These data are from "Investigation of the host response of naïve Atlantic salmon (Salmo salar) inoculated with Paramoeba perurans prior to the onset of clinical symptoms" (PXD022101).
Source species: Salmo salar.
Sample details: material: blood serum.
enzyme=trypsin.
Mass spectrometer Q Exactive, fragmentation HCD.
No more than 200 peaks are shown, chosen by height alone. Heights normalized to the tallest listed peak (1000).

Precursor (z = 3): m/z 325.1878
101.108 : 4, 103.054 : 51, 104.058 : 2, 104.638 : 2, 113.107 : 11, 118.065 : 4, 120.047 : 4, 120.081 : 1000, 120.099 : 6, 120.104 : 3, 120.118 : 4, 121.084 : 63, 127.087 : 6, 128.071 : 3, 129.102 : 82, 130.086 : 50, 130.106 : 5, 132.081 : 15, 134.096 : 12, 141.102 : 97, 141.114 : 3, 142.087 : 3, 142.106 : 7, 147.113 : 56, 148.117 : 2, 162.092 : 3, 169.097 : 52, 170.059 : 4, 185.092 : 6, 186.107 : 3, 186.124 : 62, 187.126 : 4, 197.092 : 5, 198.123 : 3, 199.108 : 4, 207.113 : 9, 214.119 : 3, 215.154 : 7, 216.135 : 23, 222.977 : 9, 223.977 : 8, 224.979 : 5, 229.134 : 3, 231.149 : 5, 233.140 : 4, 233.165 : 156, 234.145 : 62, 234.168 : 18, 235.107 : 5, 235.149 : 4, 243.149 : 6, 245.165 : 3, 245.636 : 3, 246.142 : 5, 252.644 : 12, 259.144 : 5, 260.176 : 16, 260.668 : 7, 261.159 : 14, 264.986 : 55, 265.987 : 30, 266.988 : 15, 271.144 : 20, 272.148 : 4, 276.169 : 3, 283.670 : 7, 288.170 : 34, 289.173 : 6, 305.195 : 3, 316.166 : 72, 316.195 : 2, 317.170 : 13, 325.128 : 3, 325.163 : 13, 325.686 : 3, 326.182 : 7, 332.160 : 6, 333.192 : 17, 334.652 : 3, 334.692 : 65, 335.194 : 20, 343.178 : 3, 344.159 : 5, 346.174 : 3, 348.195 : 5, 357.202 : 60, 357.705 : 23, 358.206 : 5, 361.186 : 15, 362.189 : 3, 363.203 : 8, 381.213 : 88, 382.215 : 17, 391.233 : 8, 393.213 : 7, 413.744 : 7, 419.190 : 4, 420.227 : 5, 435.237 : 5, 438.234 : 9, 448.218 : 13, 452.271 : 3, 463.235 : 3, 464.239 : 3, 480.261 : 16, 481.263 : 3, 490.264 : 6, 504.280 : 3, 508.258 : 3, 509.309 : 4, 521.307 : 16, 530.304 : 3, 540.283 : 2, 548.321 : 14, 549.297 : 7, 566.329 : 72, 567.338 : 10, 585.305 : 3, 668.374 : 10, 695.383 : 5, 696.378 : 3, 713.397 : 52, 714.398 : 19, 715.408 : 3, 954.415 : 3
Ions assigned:
120.08 imm. F
233.17 a2
381.21 y3
129.10 y1-H2O
566.33 y4
234.15 y2
357.20 y5 2+
147.11 y1
713.40 y5
130.09 y1-NH3
288.17 b4-H2O 2+
357.71 y5 2+ 13C
216.14 y2-H2O
714.40 y5 13C
234.17 a2 13C
333.19 internal FK[+57.0215]
382.22 y3 13C
480.26 internal FK[+57.0215]F
261.16 b2
548.32 y4-H2O
567.34 y4 13C
207.11 internal FS-CO
363.20 y3-H2O
549.30 y4-NH3
283.67 y4 2+
413.74 y6 2+
243.15 b2-H2O
420.23 internal K[+57.0215]FS
695.38 y5-H2O
130.11 y1-H2O 13C
235.11 internal FS
358.21 y5 2+ 13C2
348.20 y5-H2O 2+
101.11 imm. K
235.15 y2 13C
305.20 internal FK[+57.0215]-CO
481.26 internal FK[+57.0215]F 13C
148.12 y1 13C
Peptide call: FIFK[+57.0215]FSK, highly likely, 90%
Mods: carbamidomethylation on K4 | Explained intensity: 66% | Cleavages seen: 6 of 6 | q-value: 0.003 | Observed mass: 972.542 Da